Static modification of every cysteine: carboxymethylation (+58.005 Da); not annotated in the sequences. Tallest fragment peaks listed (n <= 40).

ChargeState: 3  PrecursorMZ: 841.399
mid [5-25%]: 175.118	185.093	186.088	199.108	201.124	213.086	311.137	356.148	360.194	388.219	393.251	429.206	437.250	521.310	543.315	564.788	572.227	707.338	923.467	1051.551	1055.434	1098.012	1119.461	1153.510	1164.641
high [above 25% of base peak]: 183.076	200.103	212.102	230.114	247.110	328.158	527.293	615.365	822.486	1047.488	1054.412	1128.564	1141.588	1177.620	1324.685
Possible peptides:
1) AQQTPTEEDNEDLKCQLQFVK, 90%
Modified residues: only the fixed ones
Molecular formula: C106H168N28O41S
Monoisotopic mass: 2521.1642 Da
Bond coverage: 8 of 20
Protein: MTCL family member 3 (MTCL3, A0A2R8ND74)
Position in protein: 513-533
Species: Callithrix jacchus
Precursor neutral mass: 2521.175 Da
Order not shown by the fragments: A1-Q2, P5-D12, C15-L17, F19-K21
Annotated peaks: b(2)-NH3 (183.076) | b(2) (200.103) | b(3)-NH3 (311.137) | b(3) (328.158) | y(3) (393.251) | b(4) (429.206) | y(4) (521.310) | y(7) (923.467) | y(17)^2 (1047.488) | y(8) (1051.551) | y(18)^2 (1098.012) | y(19)-NH3^2 (1153.510) | y(9) (1164.641)

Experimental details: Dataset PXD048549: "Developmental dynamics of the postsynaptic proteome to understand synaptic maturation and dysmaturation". Species in the dataset: Callithrix jacchus and Mus musculus. Sample conditions: health: normal; time: adult; extract: postsynaptic density fraction. Digestion was done with trypsin. For these measurements the instrument was Q Exactive HF-X and fragmentation was done by HCD.